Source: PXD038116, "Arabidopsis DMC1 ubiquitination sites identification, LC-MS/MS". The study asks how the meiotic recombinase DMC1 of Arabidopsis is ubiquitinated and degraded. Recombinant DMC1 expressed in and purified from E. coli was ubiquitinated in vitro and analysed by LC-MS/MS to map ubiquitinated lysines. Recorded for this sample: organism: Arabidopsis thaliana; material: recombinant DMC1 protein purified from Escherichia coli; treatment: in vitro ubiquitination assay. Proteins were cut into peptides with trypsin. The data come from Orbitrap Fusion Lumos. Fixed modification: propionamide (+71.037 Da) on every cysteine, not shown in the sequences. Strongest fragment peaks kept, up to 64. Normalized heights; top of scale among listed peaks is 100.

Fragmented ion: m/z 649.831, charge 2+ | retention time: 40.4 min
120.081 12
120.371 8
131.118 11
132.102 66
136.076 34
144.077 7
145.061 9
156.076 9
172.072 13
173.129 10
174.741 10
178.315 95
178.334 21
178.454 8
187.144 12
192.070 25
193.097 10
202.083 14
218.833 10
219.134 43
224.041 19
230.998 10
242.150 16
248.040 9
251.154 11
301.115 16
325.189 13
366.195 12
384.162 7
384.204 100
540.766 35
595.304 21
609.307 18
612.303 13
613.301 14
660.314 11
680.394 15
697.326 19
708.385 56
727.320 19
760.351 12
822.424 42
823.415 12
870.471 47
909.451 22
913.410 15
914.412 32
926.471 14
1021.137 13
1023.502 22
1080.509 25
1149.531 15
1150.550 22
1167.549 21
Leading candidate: VFHPNINSNGSI
Estimated probability: 99%
Other contenders: nothing close
Elemental formula: C57H87N17O18; Explained intensity: 47%; Cleavages seen: 8 of 11; Measured neutral mass: 1297.647 Da
Fragment matches:
120.081 12 immonium F
120.371 8 ?
131.118 11 ?
132.102 66 y1+
136.076 34 ?
144.077 7 internal NG-CO
145.061 9 internal GS
156.076 9 ?
172.072 13 internal NG
173.129 10 ?
174.741 10 ?
178.315 95 ?
178.334 21 ?
178.454 8 ?
187.144 12 ?
192.070 25 ?
193.097 10 ?
202.083 14 internal NS
218.833 10 ?
219.134 43 y2+
224.041 19 ?
230.998 10 ?
242.150 16 ?
248.040 9 ?
251.154 11 ?
301.115 16 ?
325.189 13 internal PNI
366.195 12 b3-H2O+
384.162 7 ?
384.204 100 b3+
540.766 35 b10++
595.304 21 b5+
609.307 18 ?
612.303 13 ?
613.301 14 ?
660.314 11 ?
680.394 15 ?
697.326 19 ?
708.385 56 b6+
727.320 19 ?
760.351 12 ?
822.424 42 b7+
823.415 12 ?
870.471 47 ?
909.451 22 b8+
913.410 15 ?
914.412 32 ?
926.471 14 ?
1021.137 13 ?
1023.502 22 b9+
1080.509 25 b10+
1149.531 15 b11-H2O+
1150.550 22 ?
1167.549 21 b11+